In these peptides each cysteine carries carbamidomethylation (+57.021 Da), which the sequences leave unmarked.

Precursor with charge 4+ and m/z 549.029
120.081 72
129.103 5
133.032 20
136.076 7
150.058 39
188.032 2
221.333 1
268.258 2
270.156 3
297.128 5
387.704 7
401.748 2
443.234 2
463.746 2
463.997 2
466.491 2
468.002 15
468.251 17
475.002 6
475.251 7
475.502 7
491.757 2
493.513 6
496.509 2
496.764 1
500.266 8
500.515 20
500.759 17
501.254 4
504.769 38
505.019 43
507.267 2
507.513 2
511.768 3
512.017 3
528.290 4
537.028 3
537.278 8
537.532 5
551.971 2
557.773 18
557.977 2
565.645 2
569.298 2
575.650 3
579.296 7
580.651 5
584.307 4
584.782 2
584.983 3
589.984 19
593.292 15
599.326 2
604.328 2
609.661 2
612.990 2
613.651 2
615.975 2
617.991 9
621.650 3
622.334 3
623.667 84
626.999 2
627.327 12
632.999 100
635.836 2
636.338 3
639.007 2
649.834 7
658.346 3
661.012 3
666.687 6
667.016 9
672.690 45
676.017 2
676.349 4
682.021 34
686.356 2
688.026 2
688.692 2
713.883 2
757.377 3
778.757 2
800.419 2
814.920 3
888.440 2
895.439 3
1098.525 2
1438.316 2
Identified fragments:
- Imm-F, 120.081
- Imm-Y, 136.076
- y1, 150.058
- b2, 270.156
- y2, 297.128
- b6++, 387.704
- y8++, 504.769
- b13+++, 528.290
- b14+++, 551.971
- b9++, 557.773
- b10-NH3++, 584.782
- b15+++, 589.984
- b10++, 593.292
- b16+++, 632.999
- b11++, 649.834
- b17+++, 682.021
- b12++, 713.883
- b6-NH3, 757.377
- y7, 895.439
Peptide candidates:
1) (ac)-ARYGQRPENALKRANEFM: confident
Mods: acetylation on the N-terminus
Molecular formula: C94H149N31O28S
Theoretical neutral mass: 2192.0909 Da
Explained intensity: 45%
Bond coverage: 11 of 17
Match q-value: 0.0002
Protein match: Eukaryotic translation initiation factor 3 subunit A (LOC113502878, A0A7E5WI27)
Taxon: Trichoplusia ni
Order not shown by the fragments: A1-R2, Y3-R6, P7-N9

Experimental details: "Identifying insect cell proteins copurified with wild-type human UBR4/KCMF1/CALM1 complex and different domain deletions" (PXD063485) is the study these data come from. The biological material was derived from Trichoplusia ni. Conditions of this sample: strain: High Five cells; material: purified recombinant human UBR4/KCMF1/CALM1 complex with copurified insect proteins; extract: HisTrap affinity and size-exclusion purification. Protein cleavage by Asp-N. Instrument and fragmentation method: Orbitrap Exploris 480, HCD.